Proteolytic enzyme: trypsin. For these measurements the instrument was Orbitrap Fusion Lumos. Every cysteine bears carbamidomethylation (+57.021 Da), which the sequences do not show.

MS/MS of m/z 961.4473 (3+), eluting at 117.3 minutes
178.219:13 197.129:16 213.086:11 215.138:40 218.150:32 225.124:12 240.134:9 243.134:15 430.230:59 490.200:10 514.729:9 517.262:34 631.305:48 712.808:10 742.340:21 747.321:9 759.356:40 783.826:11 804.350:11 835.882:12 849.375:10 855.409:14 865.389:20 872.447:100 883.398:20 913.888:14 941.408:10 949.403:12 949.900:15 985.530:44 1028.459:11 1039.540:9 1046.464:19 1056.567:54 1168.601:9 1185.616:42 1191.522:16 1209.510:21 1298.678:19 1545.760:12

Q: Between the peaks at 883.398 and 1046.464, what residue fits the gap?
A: Delta = 163.066; match: tyrosine (Y) (residue mass 163.063).

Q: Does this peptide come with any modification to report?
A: Modifications to report: none.

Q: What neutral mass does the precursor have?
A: 2881.320 Da, calculated as (m/z − 1.00728) × 3.

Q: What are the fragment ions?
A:
ion	m/z
y2	218.150
y4	430.230
y5	517.262
y6	631.305
y7	759.356
y8	872.447
y9	985.530
y10	1056.567
y11	1185.616
y12	1298.678
y14	1545.760
b2	243.134
b7	883.398
b8	1046.464
b9	1209.510
b11^2+	712.808
b13^2+	849.375
b14^2+	913.888
b15^2+	949.403
y7-NH3	742.340
y8-NH3	855.409
y10-NH3	1039.540
b2-H2O	225.124
b7-H2O	865.389
b8-H2O	1028.459
b8-H2O^2+	514.729
b9-H2O	1191.522
b12-H2O^2+	783.826
a2	215.138
PD internal	213.086
SCLE internal	490.200
b15^2+ isotope	949.900

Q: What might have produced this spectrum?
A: ELEKDMHYYQSCLEAILQNSPDAK
Confidence: secure

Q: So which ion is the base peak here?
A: The annotation at m/z 872.447 is y8, which stands for the last 8 residues (LQNSPDAK), charge 1+.

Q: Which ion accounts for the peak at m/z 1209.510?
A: m/z 1209.510, ion b9, the first 9 residues (ELEKDMHYY), charge 1+.

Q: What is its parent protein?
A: Ras-related GTP-binding protein A (RRAGA, Q7L523), residues 98 to 121; the same sequence is also encoded elsewhere (other genes: 1).